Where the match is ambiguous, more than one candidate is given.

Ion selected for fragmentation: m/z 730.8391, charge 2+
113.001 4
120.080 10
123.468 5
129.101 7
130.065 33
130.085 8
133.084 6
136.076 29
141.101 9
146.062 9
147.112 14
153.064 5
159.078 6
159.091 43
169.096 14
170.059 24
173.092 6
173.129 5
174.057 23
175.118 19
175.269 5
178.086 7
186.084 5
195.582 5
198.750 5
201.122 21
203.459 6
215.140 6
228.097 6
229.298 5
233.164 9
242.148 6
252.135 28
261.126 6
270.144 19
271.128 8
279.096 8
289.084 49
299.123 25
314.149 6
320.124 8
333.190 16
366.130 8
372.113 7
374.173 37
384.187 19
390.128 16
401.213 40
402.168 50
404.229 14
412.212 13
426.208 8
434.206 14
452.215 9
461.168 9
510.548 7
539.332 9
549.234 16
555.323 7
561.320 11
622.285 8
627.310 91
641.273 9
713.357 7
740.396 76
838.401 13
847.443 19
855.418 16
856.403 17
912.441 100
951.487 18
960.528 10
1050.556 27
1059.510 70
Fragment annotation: imm F = 120.080; a(1) = 146.062; b(1) = 174.057; y(1) = 175.118; b(2) = 289.084; int FGD = 320.124; a(3) = 374.173; y(3)-17 = 384.187; y(3) = 401.213; b(3) = 402.168; b(4) = 549.234; y(5) = 627.310; y(6) = 740.396; y(7)-17 = 838.401; y(7) = 855.418; y(8) = 912.441; y(9) = 1059.510
ID: [+42.0106]-MDLFGDLPEPER (99%)
Modified residues: acetylation on the N-terminus | Elemental formula: C64H97N15O22S | Theoretical neutral mass: 1459.6653 Da | Precursor error: -1.2 ppm | Share of listed intensity explained: 49% | Backbone bonds with an ion: 9 of 11 | Protein match: Integrin-linked kinase-associated serine/threonine phosphatase 2C (Ilkap, Q8R0F6) | Residues: 1-12 | Protein's organism: Mus musculus | Precursor neutral mass: 1459.664 Da

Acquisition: Species sampled: Mus musculus. Sample details: strain: HEK293T; material: immunoprecipitate from cells. Proteolysis was carried out with trypsin. The instrument in this experiment was Orbitrap Fusion Lumos; ions were fragmented by HCD.